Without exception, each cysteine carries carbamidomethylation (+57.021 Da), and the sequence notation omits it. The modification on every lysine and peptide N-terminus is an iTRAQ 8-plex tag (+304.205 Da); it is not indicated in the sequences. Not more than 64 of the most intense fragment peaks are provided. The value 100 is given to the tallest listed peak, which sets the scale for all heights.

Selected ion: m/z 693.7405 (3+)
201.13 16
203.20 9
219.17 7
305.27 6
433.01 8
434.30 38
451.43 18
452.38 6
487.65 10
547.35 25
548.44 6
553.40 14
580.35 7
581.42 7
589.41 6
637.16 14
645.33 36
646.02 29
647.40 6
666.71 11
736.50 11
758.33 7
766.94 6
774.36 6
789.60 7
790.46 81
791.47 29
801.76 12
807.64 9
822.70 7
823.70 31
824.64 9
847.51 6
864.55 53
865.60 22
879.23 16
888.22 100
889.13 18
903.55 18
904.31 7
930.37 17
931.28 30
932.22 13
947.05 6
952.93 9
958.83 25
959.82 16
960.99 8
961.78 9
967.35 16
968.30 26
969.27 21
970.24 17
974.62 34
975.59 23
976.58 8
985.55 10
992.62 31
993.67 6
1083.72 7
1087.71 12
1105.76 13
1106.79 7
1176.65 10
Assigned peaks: 736.50 = y3, 807.64 = y4, 864.55 = y5, 433.01 = y5^2, 992.62 = y6, 1105.76 = y7, 553.40 = y7^2, 1176.65 = y8, 645.33 = y9^2, 766.94 = y11^2, 823.70 = y12^2, 434.30 = b1, 547.35 = b2, 790.46 = b4, 903.55 = b5, 974.62 = b6, 1087.71 = b7, 888.22 = b11^2, 789.60 = y4-H2O, 847.51 = y5-NH3, 647.40 = a3, 637.16 = b9^2 or y9-NH3^2, 548.44 = b2 isotope, 791.47 = b4 isotope, 865.60 = y5 isotope, 975.59 = b6 isotope, 993.67 = y6 isotope, 1106.79 = y7 isotope
Peptide call: ELQDLALQGAKER
Chance of being right: 99%
Molecular formula: C76[13C]14H155N25[15N]2O28
Calculated monoisotopic mass: 2078.1945 Da
From protein: Chromogranin-A (Chga, P10354)
Position in protein: 78-90
Observed mass: 2078.200 Da
Stretches of unproven order: Q3-D4, E12-R13

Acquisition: The biological material was derived from Rattus rattus. Recorded for this sample: material: INS-1E insulinoma cells; strain: INS-1E. enzyme=trypsin. Fragment spectra were generated by CID and measured on LTQ Orbitrap Velos. The fragment scans are low resolution (about ±0.5 m/z).